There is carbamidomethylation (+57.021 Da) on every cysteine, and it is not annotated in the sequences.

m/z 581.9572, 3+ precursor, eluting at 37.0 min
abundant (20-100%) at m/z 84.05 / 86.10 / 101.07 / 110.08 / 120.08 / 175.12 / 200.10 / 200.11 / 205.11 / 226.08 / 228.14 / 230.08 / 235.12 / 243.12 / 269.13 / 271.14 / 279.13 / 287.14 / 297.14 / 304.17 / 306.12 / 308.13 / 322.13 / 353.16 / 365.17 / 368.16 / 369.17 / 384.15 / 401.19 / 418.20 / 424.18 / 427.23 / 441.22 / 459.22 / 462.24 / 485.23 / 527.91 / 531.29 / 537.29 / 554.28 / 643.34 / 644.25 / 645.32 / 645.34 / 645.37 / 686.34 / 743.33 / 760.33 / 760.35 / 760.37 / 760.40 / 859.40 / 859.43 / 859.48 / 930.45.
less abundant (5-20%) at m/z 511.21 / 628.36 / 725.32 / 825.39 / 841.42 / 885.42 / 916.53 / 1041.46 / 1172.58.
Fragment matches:
| m/z | ion |
|---|---|
| 175.12 | y1 +R |
| 304.17 | y2 +E |
| 418.20 | y3 +N |
| 531.29 | y4 +L |
| 645.34 | y5 +N |
| 760.35 | y6 +N(+0.98) |
| 859.43 | y7 +V |
| 930.45 | y8 +A |
| 1172.58 | y10 +NQ |
| 643.34 | y11^2+ +I |
| 459.22 | b5 |
| 686.34 | b7 +IN |
| 885.42 | b9 +QA |
| 287.14 | y2-NH3 |
| 401.19 | y3-NH3 |
| 743.33 | y6-NH3 |
| 841.42 | y7-H2O |
| 1041.46 | y9-NH3 |
| 441.22 | b5-H2O |
| 554.28 | b6-H2O |
| 271.14 | AQA internal |
| 427.23 | QAIN internal |
| 84.05 | E-H2O immonium |
| 101.07 | Q immonium |
Likeliest peptide: TSAQAINQAVN(+0.98)NLNER
How sure: fairly high, 95%
Modified residues: deamidation on N11; Precursor error: -2.8 ppm; Explained intensity: 42%; Bond coverage: 11 of 15; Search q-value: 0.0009; Precursor neutral mass: 1742.850 Da; Residues whose order the peaks leave open: T1-A5

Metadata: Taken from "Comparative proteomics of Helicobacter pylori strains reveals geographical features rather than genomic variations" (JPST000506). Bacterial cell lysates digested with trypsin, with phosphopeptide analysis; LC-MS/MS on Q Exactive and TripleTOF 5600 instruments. Sample conditions: organism: Helicobacter pylori. The proteins had been digested by trypsin.